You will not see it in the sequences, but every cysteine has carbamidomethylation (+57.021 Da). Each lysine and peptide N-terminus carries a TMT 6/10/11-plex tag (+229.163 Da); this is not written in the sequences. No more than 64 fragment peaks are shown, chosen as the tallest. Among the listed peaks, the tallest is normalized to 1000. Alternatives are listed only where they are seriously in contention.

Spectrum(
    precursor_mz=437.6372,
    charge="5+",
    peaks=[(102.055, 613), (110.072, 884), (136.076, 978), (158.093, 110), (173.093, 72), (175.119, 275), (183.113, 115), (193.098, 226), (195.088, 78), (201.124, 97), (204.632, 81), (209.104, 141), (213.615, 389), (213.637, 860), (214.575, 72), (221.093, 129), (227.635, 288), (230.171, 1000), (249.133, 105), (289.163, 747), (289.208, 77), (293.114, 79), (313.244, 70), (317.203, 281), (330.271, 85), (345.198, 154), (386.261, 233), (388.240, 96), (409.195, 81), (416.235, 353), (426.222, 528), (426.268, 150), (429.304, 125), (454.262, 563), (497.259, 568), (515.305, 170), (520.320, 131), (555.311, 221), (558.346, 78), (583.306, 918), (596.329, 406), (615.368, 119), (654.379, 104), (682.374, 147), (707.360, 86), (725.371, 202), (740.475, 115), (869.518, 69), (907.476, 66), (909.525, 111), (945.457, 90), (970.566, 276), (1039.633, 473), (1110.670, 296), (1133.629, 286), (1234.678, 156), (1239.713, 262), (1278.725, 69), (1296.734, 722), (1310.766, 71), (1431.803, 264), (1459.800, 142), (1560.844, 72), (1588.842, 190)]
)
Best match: SHEVKAEGYEVAHGGR
Confidence: 99%
PTMs: only the fixed ones
Formula: C89[13C]8H152N26[15N]2O29
Monoisotopic mass: 2183.1489 Da
Matched intensity: 79%
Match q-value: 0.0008
From protein: Serine/threonine-protein phosphatase 5 (PPP5C, P53041)
Species: Homo sapiens
Observed mass: 2183.150 Da
Assigned peaks: {"175.119": "y1+", "289.163": "y3+", "426.222": "y4+", "213.615": "y4++", "497.259": "y5+", "249.133": "y5++", "596.329": "y6+", "725.371": "y7+", "945.457": "y9+", "317.203": "b1+", "454.262": "b2+", "227.635": "b2++", "583.306": "b3+", "682.374": "b4+", "1039.633": "b5+", "520.320": "b5++", "1110.670": "b6+", "1239.713": "b7+", "1296.734": "b8+", "1459.800": "b9+", "1588.842": "b10+", "158.093": "y1-NH3+", "409.195": "y4-NH3+", "707.360": "y7-H2O+", "1278.725": "b8-H2O+", "289.208": "a1+", "426.268": "a2+", "555.311": "a3+", "654.379": "a4+", "1431.803": "a9+", "1560.844": "a10+", "193.098": "GY-CO internal", "195.088": "HG internal", "209.104": "AH internal", "221.093": "GY internal", "293.114": "YE internal", "429.304": "KA internal", "558.346": "KAE internal", "615.368": "KAEG internal", "102.055": "immonium E", "110.072": "immonium H", "136.076": "immonium Y", "230.171": "whole tag"}

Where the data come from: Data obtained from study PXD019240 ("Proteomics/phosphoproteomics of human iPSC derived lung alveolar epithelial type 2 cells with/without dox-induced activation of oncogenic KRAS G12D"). The material is from Homo sapiens. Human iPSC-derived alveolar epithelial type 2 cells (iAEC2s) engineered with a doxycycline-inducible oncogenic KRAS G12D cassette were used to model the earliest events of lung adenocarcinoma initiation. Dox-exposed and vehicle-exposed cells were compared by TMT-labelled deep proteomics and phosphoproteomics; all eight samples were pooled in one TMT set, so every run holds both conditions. Sample conditions: strain: iPSC line with NKX2-1 GFP and SFTPC tdTomato reporters; material: iPSC-derived alveolar epithelial type 2 cells; genotype: doxycycline-inducible KRAS G12D in AAVS1; extract: whole proteome; tmt mix: doxycycline vs vehicle. Digested with trypsin. MS/MS acquired on Q Exactive HF-X. Multiply charged fragments may be listed at their singly charged m/z, since the data were charge-deconvoluted.